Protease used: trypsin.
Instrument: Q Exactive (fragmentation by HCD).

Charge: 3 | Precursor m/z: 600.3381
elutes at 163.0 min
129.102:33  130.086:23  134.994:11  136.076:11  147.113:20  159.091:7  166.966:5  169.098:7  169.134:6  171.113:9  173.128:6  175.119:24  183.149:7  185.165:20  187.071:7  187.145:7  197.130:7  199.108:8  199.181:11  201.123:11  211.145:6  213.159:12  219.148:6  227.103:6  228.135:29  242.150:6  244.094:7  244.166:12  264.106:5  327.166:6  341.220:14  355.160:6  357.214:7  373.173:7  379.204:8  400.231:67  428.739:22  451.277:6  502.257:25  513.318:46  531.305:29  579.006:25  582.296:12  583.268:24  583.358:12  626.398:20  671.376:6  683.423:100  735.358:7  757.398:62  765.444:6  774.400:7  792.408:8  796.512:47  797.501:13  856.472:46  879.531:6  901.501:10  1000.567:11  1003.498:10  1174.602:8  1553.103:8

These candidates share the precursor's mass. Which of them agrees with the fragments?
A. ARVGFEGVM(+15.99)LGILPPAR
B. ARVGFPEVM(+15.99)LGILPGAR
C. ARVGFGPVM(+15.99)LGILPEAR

Result: B, ARVGFPEVM(+15.99)LGILPGAR. b and y ion matches: 2 for A, 13 for B and 2 for C.

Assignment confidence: very high
Identified fragments:
175.119  y1
400.231  y4
513.318  y5
626.398  y6
683.423  y7
796.512  y8
531.305  b5
757.398  b7
379.204  b7++
856.472  b8
428.739  b8++
1003.498  b9
502.257  b9++
579.006  parent-CH4SO+++
171.113  internal-LG
183.149  internal-LP-CO
199.108  internal-PE-CO
211.145  internal-LP
227.103  internal-PE